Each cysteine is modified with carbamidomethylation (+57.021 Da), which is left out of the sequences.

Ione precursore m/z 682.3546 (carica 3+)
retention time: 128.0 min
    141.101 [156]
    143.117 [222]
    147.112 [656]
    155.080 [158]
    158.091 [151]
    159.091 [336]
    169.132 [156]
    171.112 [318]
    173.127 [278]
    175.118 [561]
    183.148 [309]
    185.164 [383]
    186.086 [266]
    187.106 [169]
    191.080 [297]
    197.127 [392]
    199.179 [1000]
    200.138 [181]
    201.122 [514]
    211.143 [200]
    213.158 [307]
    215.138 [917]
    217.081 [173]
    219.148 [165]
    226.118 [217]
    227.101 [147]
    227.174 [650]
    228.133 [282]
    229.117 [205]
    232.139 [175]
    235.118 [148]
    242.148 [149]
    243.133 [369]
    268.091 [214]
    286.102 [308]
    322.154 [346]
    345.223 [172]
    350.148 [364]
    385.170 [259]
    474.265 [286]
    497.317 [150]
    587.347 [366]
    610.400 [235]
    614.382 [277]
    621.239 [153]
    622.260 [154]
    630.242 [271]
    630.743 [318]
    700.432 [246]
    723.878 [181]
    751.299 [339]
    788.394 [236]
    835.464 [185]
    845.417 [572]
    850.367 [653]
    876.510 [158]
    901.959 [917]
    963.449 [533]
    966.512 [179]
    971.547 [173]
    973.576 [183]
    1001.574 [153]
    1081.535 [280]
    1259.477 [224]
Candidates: {"EILNEERCPGFLLEAVR": "very high, 99%"}
Mods: only the fixed ones; Molecular formula: C89H145N25O28S; Calculated monoisotopic mass: 2044.0412 Da; Precursor mass error: +0.4 ppm; Backbone bonds with an ion: 10 of 16; Protein match: RILP-like protein 2 (rilp, A0A671XL02); Precursor neutral mass: 2044.042 Da; Order not fixed by the main ion series: E1-I2, E6-C8, P9-F11, A15-V16
Annotated peaks: y15++ 901.959, a2 215.138, y14++ 845.417, y1 175.118, b2 243.133, y5 587.347, y4 474.265, y6 700.432, y13++ 788.394, y12++ 723.878, y3 345.223, y9 1001.574, y1-NH3 158.091

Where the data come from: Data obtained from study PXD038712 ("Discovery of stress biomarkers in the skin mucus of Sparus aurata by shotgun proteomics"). Biological source: Sparus aurata. The sample: material: skin mucus; treatment: hypoxia. The enzyme used for digestion was trypsin. MS/MS acquired on Q Exactive.